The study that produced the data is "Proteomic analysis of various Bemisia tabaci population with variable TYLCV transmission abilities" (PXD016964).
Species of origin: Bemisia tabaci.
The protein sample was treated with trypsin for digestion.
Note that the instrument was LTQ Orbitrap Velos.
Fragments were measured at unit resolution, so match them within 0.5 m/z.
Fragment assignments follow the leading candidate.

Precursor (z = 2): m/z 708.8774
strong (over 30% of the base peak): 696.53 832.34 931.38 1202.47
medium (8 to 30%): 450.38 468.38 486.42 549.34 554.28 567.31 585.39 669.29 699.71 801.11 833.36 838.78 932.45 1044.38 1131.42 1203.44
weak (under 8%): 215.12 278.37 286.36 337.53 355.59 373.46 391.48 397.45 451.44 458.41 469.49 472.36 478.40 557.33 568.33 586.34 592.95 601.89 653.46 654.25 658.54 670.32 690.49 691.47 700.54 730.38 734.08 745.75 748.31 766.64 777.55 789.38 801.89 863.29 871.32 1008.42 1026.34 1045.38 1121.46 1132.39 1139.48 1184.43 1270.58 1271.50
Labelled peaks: [(554.28, "y(4)"), (669.29, "y(5) +D"), (832.34, "y(6) +Y"), (931.38, "y(7) +V"), (1044.38, "y(8) +L"), (1131.42, "y(9) +S"), (1202.47, "y(10) +A"), (601.89, "y(10)²⁺"), (658.54, "y(11)²⁺ +I"), (215.12, "b(2) +TI"), (486.42, "b(5) +ASL"), (585.39, "b(6) +V"), (748.31, "b(7) +Y"), (863.29, "b(8) +D"), (1139.48, "b(10) +YL"), (1270.58, "b(11) +M"), (1184.43, "y(10)-H2O"), (468.38, "b(5)-H2O"), (567.31, "b(6)-H2O"), (730.38, "b(7)-H2O"), (1008.42, "b(9)-H2O"), (1121.46, "b(10)-H2O"), (699.71, "prec-H2O²⁺"), (469.49, "b(5)-H2O M+1"), (568.33, "b(6)-H2O M+1"), (586.34, "b(6) M+1"), (670.32, "y(5) M+1"), (833.36, "y(6) M+1"), (932.45, "y(7) M+1"), (1045.38, "y(8) M+1"), (1132.39, "y(9) M+1"), (1203.44, "y(10) M+1"), (1271.50, "b(11) M+1")]
Candidate: TIASLVYDYLMK
Probability correct: 99%
PTMs: none
Chemical formula: C66H105N13O19S
Monoisotopic mass: 1415.7370 Da
Explained intensity: 76%
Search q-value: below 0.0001
Protein match: LisH domain-containing protein (BEMITA_LOCUS6322, A0A9P0G3R0)
Organism: Bemisia tabaci
Precursor neutral mass: 1415.740 Da
Order not shown by the fragments: Y9-L10